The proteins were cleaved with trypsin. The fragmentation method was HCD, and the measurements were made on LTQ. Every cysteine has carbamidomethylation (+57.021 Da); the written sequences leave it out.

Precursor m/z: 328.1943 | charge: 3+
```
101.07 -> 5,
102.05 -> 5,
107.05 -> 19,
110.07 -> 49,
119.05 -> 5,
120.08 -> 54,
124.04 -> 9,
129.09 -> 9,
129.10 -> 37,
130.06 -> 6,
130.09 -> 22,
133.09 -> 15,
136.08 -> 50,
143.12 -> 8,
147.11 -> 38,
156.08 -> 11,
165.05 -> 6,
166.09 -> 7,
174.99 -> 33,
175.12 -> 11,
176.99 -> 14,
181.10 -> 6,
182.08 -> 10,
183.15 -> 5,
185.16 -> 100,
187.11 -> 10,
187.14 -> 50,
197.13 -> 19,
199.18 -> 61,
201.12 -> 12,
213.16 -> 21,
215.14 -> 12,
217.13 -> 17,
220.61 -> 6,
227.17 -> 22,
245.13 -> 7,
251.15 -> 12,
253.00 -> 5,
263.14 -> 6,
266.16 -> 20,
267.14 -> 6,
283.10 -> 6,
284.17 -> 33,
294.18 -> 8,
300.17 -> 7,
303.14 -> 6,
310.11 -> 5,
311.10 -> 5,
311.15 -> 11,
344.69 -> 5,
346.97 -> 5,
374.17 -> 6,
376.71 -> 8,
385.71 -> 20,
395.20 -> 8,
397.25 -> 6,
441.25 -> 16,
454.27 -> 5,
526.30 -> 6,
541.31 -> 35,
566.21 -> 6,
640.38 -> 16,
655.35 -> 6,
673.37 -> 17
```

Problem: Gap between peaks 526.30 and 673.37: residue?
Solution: The separation is 147.07, consistent with phenylalanine (F) at residue mass 147.07.

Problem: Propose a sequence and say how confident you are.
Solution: IVPFELHK
Reliability: 99%

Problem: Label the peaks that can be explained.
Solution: 102.05 -> immonium E | 110.07 -> immonium H | 120.08 -> immonium F | 129.10 -> y1-H2O | 130.09 -> y1-NH3 | 147.11 -> y1 | 185.16 -> a2 | 213.16 -> b2 | 266.16 -> y2-H2O | 267.14 -> y2-NH3 | 284.17 -> y2 | 374.17 -> int PFE | 376.71 -> y6-H2O++ | 385.71 -> y6++ | 397.25 -> y3 | 526.30 -> y4 | 655.35 -> y5-H2O | 673.37 -> y5